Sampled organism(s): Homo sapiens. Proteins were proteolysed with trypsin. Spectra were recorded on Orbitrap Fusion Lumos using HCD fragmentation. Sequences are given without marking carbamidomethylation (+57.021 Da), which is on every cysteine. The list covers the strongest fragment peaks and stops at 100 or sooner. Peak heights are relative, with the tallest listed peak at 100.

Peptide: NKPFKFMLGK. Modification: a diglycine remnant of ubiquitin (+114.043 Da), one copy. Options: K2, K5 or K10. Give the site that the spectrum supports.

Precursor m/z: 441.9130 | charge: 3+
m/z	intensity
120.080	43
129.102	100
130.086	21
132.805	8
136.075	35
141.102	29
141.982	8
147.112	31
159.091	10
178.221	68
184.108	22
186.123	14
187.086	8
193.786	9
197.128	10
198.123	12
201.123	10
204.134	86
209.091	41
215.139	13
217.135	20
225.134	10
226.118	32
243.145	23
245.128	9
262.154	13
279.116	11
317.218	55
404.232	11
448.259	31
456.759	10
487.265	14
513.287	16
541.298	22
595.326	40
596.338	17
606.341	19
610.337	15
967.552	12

The observation of b2+ at 243.145, b4+ at 487.265 and y8++ at 541.298 is consistent with K5 and inconsistent with K2. Looking at y2+ at 204.134, y3+ at 317.218 and y5+ at 595.326, the match is with K5, not with K10. The modification is located at K5, i.e. NKPFK(gg)FMLGK.

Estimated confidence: 0.99
Identified fragments: 120.08 F immonium; 129.10 y1-H2O+; 130.09 y1-NH3+; 147.11 y1+; 186.12 y2-H2O+; 204.13 y2+; 217.14 int PF-CO; 225.13 b2-H2O+; 226.12 b2-NH3+; 243.15 b2+; 245.13 int PF; 279.12 int FM; 317.22 y3+; 448.26 y4+; 487.27 b4+; 541.30 y8++; 595.33 y5+